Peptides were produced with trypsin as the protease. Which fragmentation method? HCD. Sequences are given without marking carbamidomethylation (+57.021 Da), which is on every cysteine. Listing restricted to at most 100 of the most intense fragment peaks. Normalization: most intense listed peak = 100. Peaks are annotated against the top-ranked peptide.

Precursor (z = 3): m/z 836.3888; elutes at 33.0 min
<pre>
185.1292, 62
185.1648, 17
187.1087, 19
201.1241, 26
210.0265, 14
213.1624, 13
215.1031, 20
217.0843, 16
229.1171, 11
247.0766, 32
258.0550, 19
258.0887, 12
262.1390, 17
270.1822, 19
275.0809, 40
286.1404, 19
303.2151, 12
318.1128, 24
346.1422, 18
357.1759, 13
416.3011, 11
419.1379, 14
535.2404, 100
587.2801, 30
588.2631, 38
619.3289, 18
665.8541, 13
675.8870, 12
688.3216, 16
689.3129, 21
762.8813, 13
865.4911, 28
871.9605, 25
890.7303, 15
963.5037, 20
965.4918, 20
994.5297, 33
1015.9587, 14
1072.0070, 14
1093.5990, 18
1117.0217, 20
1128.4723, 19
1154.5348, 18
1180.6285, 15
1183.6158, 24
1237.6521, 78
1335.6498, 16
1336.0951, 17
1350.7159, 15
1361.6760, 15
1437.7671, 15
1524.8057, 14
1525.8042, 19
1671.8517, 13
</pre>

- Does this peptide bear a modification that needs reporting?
  No modifications to list.

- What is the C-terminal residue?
  Lysine (K)

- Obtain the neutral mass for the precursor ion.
  The value is 2506.145 Da, the product of (m/z − 1.00728) and 3.

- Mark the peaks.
  303.2151 [y2 +RK], 416.3011 [y3 +I], 865.4911 [y7], 994.5297 [y8 +E], 1093.5990 [y9 +V], 1180.6285 [y10 +S], 1237.6521 [y11 +G], 619.3289 [y11++], 1350.7159 [y12 +I], 1437.7671 [y13 +S], 1524.8057 [y14 +S], 1671.8517 [y15 +F], 871.9605 [y16++ +A], 1117.0217 [y20++], 275.0809 [b2 +NC], 419.1379 [b4 +GS], 258.0550 [b2-NH3], 1525.8042 [y14 iso1]

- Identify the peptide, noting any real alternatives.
  NCGSCWAFSSIGSVESQYAIRK (0.99)

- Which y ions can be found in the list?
  y2, y3, y7, y8, y9, y10, y11, y12, y13, y14, y15, y16 and y20.

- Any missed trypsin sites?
  1 altogether: after R21.

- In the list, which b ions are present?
  b2 and b4.

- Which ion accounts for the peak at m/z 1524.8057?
  It is y14 at m/z 1524.8057: the last 14 residues (SSIGSVESQYAIRK), charge 1+.